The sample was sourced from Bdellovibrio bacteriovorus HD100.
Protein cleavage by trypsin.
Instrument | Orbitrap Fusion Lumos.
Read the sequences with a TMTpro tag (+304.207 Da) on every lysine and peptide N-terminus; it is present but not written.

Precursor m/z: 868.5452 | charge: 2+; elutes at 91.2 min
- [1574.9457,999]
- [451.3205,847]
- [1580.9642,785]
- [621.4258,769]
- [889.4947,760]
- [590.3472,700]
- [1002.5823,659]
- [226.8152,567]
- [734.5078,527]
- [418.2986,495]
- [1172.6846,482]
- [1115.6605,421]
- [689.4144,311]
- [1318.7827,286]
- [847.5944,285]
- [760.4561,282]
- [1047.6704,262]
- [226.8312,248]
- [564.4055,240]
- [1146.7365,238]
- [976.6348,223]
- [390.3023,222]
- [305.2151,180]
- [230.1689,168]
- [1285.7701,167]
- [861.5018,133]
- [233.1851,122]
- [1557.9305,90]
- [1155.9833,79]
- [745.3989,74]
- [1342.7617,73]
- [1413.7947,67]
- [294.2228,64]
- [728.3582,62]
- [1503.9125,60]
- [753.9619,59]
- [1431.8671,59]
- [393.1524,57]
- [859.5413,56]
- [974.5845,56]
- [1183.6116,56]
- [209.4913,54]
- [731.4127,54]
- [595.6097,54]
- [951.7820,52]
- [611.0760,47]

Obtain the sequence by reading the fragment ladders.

The precursor is at m/z 868.5452, its charge is 2+, and its neutral mass is 1735.076 Da.

Series: y; read from: C-terminus; start: water plus a proton (19.018):
y1 451.3205: +432.3027 = K(+304.21)
y2 564.4055: +113.0850 = L/I
y3 621.4258: +57.0203 = G
y4 734.5078: +113.0820 = L/I
y5 847.5944: +113.0866 = L/I
y6 976.6348: +129.0404 = E
y7 1047.6704: +71.0356 = A
y8 1146.7365: +99.0661 = V
y10 1318.7827: +172.0462 = a gap (could be D + G, in either order)
Last y ion to MH+: 417.30 = L/I with the terminal +304.21

b series from the N-terminal end, starting value H+ (1.007):
b1 418.2986: +417.2913 = L/I with the terminal +304.21
b3 590.3472: +172.0486 = a gap (could be D + G, in either order)
b4 689.4144: +99.0672 = V
b5 760.4561: +71.0417 = A
b6 889.4947: +129.0386 = E
b7 1002.5823: +113.0876 = L/I
b8 1115.6605: +113.0782 = L/I
b9 1172.6846: +57.0241 = G
b10 1285.7701: +113.0855 = L/I
Between the last b ion and the whole peptide (MH+ - H2O): 432.30 = K(+304.21)

These steps get as far as L(172.0486 Da)VAELLGLK, leaving the gaps open. L = Leu or Ile.

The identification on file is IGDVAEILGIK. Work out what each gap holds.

The gap of 172.0486 is GD, calculated 172.048.
Total: 1735.074 Da calculated, 1735.076 Da from the precursor.

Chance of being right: 99%
Fragment matches:
y1 +K	451.3205
y2 +I	564.4055
y3 +G	621.4258
y4 +L	734.5078
y5 +I	847.5944
y6 +E	976.6348
y7 +A	1047.6704
y8 +V	1146.7365
y10 +GD	1318.7827
b1 +I	418.2986
b3 +GD	590.3472
b4 +V	689.4144
b5 +A	760.4561
b6 +E	889.4947
b7 +I	1002.5823
b8 +L	1115.6605
b9 +G	1172.6846
b10 +I	1285.7701
a1	390.3023
a6	861.5018
a7	974.5845
precursor-H2O 2+	859.5413
whole tag	305.2151